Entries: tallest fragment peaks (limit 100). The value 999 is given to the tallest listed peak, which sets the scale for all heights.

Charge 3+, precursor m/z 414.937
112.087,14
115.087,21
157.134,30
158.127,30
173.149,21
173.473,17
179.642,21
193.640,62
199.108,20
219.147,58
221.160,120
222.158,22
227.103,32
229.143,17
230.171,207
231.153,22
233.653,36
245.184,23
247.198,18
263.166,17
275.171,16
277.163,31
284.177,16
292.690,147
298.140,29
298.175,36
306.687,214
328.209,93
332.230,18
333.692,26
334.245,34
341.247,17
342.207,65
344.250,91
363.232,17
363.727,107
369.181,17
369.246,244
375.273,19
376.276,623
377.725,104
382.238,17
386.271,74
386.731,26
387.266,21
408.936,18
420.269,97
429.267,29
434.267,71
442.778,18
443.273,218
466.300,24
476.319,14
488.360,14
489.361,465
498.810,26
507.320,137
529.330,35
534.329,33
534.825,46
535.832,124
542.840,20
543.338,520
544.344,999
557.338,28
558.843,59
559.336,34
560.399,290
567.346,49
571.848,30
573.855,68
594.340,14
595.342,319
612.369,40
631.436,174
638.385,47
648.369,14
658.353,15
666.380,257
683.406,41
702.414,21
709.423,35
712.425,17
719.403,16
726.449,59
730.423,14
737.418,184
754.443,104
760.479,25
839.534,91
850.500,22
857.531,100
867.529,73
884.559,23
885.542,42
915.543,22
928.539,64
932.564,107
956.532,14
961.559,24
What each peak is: {"376.276": "y1 +K[TMT6plex]", "489.361": "y2 +L", "245.184": "y2 2+", "560.399": "y3 +A", "631.436": "y4 +A", "760.479": "y5 +E", "857.531": "y6 +P", "429.267": "y6 2+", "386.271": "b1 +[TMT6plex]-R", "193.640": "b1 2+", "612.369": "b3 +PE", "306.687": "b3 2+", "683.406": "b4 +A", "342.207": "b4 2+", "754.443": "b5 +A", "377.725": "b5 2+", "867.529": "b6 +L", "434.267": "b6 2+", "420.269": "y6-H2O 2+", "466.300": "b2-NH3", "233.653": "b2-NH3 2+", "595.342": "b3-NH3", "298.175": "b3-NH3 2+", "666.380": "b4-NH3", "333.692": "b4-NH3 2+", "737.418": "b5-NH3", "850.500": "b6-NH3", "726.449": "a5", "839.534": "a6", "408.936": "p-H2O 3+", "199.108": "int. PE-CO", "227.103": "int. PE", "298.140": "int. PEA", "369.181": "int. PEAA", "112.087": "imm. R-NH3", "230.171": "whole tag"}
Candidate sequences: {"[TMT6plex]-RPEAALK[TMT6plex]": 0.99}
Monoisotopic mass: 1241.7862 Da; Matched intensity: 49%; Organism: Chlamydomonas reinhardtii; Observed mass: 1241.789 Da; Order not fixed by the main ion series: none

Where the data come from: The specimen is from Chlamydomonas reinhardtii. Recorded for this sample: material: extracellular vesicles from culture medium. The peptides come from proteins digested with trypsin. The instrument was Orbitrap Fusion, and the fragmentation method was HCD.